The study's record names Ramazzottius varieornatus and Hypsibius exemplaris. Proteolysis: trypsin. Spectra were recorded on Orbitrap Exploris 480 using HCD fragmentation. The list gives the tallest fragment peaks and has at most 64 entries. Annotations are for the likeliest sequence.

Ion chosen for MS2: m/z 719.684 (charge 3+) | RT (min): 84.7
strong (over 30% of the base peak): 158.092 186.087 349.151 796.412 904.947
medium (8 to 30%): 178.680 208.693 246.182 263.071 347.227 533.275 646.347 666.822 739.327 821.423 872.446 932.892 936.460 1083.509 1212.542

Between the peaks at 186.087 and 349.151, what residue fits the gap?
It works out to 163.064, which fits tyrosine (Y) (residue mass 163.063).

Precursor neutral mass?
A neutral mass of 2156.030 Da follows from (m/z − 1.00728) × 3.

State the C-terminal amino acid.
Lysine [K].

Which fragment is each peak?
y2 246.182, y3 347.227, y7 821.423, y8 936.460, y9 1083.509, y10 1212.542, y16++ 904.947, b2 186.087, b3 349.151, b5 533.275, b6 646.347, y8-CH4SO 872.446, a2 158.092

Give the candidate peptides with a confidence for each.
NAYLALQGNEFDNNM(ox)VTVK - 99%